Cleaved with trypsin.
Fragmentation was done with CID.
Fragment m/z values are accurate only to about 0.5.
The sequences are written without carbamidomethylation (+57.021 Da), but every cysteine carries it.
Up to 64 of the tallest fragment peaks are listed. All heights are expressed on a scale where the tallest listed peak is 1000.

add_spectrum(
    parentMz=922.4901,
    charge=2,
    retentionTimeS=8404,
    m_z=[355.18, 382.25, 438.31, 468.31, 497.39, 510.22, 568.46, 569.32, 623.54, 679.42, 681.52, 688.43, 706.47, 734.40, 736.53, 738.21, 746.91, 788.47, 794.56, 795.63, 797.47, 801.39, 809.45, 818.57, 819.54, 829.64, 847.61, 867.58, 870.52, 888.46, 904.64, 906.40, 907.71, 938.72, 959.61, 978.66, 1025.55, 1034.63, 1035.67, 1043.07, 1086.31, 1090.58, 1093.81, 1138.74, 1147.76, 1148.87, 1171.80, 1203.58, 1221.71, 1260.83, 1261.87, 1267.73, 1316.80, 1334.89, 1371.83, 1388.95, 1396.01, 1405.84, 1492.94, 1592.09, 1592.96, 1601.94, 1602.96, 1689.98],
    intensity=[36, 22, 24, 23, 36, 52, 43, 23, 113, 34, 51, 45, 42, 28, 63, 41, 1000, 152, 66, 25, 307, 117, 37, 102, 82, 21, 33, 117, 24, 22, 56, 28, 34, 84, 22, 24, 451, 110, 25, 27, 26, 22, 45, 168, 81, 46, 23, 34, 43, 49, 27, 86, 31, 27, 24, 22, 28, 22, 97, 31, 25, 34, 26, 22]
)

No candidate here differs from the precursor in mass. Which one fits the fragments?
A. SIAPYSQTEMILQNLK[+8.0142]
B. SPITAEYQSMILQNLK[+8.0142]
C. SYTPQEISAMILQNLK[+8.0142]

Pick C, SYTPQEISAMILQNLK[+8.0142]. The b and y ion matches total 10 for A, 8 for B and 19 for C.

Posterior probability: 99%
Peak annotations:
746.91	y13²⁺
1025.55	y9
797.47	y14²⁺
1138.74	y10
788.47	y14-H2O²⁺
801.39	b7-H2O
867.58	y7
623.54	y5
1492.94	y13
1267.73	y11
938.72	y8
736.53	y6
510.22	y4
688.43	b6-H2O
1221.71	b11
706.47	b6
1203.58	b11-H2O
1316.80	b12-H2O
906.40	b8
1396.01	y12
1334.89	b12
959.61	b9-H2O
1090.58	b10-H2O
382.25	y3
1689.98	b15
888.46	b8-H2O